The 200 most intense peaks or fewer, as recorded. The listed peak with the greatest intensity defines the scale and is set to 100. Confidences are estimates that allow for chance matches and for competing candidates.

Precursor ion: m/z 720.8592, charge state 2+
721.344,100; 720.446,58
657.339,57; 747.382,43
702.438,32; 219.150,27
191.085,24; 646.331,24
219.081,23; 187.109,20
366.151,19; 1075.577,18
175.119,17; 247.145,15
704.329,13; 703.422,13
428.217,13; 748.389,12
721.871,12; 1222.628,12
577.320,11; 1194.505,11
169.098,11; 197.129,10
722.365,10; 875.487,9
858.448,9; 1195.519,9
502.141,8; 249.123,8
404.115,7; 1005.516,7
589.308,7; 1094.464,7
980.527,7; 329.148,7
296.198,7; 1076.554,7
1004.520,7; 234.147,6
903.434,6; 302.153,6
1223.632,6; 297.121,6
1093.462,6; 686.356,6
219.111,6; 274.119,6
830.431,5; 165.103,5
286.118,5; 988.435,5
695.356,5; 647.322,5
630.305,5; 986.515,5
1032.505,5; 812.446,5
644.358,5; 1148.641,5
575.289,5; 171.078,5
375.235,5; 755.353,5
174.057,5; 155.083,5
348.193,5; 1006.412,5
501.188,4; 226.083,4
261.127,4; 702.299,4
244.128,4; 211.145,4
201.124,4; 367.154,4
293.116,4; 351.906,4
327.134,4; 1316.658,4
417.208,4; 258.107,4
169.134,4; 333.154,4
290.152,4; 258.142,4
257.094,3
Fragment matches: 155.083: b2-CH4SO, 191.085: a2, 219.081: b2, 234.147: y2, 290.152: int AFA, 302.153: b3-CH4SO, 329.148: int AEQ, 366.151: b3, 367.154: b3 M+1, 428.217: int EQGI, 577.320: y5, 858.448: y8-NH3, 875.487: y8, 986.515: y9-H2O, 1004.520: y9, 1005.516: y9 M+1, 1075.577: y10, 1094.464: b10, 1222.628: y11, 1223.632: y11 M+1
Best candidate: M(ox)AFAEQGITELSK - almost certain
Monoisotopic mass: 1439.6966 Da
Intensity explained: 21%
Cleavages seen: 7 of 12
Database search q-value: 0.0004
Source protein: Cell division protein FtsZ (ftsZ, P0A9A8)
Location: 143-155
Species: Escherichia coli
Order taken from the database: M1-A2, Q6-I8, T9-E10, S12-K13

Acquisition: Organism: Escherichia coli. The sample: strain: ATCC 700721; material: cells; treatment: iron replete (10 µM FeSO4); medium: M9 minimal medium; extract: phosphopeptide enrichment (TiO2). Digestion of the proteins employed trypsin. Mass spectrometer: Orbitrap Exploris 240. Fragmentation method: HCD.